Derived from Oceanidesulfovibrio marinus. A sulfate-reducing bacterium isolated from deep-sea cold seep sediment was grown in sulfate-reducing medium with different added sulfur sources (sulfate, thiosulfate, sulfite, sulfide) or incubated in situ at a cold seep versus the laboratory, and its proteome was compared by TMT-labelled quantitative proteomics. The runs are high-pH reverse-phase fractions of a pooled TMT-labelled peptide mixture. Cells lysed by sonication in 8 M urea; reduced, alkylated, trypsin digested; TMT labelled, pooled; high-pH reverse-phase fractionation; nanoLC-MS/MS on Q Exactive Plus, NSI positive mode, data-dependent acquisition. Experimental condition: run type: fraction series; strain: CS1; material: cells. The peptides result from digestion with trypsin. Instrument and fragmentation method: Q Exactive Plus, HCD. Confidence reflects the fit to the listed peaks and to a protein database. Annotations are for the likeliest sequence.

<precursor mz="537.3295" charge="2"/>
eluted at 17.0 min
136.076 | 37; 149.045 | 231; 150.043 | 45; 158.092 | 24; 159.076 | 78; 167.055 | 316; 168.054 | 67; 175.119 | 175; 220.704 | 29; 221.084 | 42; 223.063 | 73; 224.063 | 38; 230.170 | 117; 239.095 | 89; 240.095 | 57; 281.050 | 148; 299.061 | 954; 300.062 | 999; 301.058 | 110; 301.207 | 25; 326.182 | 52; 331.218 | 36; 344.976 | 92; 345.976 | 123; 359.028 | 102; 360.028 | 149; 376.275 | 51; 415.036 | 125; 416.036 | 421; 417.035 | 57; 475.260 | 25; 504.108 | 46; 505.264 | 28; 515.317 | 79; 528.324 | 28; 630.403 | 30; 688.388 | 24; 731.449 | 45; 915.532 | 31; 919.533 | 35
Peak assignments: y1-NH3 (158.092); y1 (175.119); whole tag (230.170); y3-NH3 (326.182); b1 (331.218); precursor-H2O^2 (528.324); b4 (630.403); b5 (731.449)
Ranked matches: {"[TMT6plex]-TVTVTPAR": 0.90}
PTMs: a TMT 6/10/11-plex tag on the N-terminus; Chemical formula: C44[13C]4H85N12[15N]O14; Matched intensity: 10%; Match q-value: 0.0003